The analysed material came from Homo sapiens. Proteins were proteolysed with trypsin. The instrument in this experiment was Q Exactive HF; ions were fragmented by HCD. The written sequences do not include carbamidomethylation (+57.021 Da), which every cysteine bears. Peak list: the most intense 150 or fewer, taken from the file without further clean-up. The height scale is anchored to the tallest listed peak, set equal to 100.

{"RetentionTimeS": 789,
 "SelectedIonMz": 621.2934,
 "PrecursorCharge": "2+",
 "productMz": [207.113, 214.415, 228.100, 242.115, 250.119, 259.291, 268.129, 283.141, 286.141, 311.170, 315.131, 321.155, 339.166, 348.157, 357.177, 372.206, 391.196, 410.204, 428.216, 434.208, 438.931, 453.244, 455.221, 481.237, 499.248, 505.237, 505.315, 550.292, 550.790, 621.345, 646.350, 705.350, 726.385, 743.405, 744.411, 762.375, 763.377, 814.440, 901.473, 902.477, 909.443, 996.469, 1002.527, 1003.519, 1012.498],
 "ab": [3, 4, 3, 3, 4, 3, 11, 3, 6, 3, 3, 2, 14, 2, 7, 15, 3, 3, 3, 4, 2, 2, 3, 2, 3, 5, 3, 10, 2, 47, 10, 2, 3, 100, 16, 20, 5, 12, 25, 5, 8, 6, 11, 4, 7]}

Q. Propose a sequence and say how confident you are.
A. TGSSFGK[Lactyl]NSER
Assignment confidence: highly likely

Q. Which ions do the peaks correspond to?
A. b3-H2O = 228.100, b4-H2O = 315.131, y3 = 391.196, y7++ = 455.221, y4 = 505.237, y5 = 705.350, y6 = 762.375, y6 iso1 = 763.377, y7 = 909.443, y8 = 996.469

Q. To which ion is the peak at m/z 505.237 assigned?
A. The m/z 505.237 peak is y4, meaning the last 4 residues (NSER), charge 1+.

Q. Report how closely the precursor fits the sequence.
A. Calc. m/z 621.2915, error +3.1 ppm.

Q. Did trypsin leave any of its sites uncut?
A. Missed cleavages: none.

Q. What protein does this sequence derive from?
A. U2 small nuclear ribonucleoprotein auxiliary factor 35 kDa subunit-related protein 1 (ZRSR2P1, Q15695), residues 358 to 368; the same sequence is also encoded elsewhere (other genes: 1).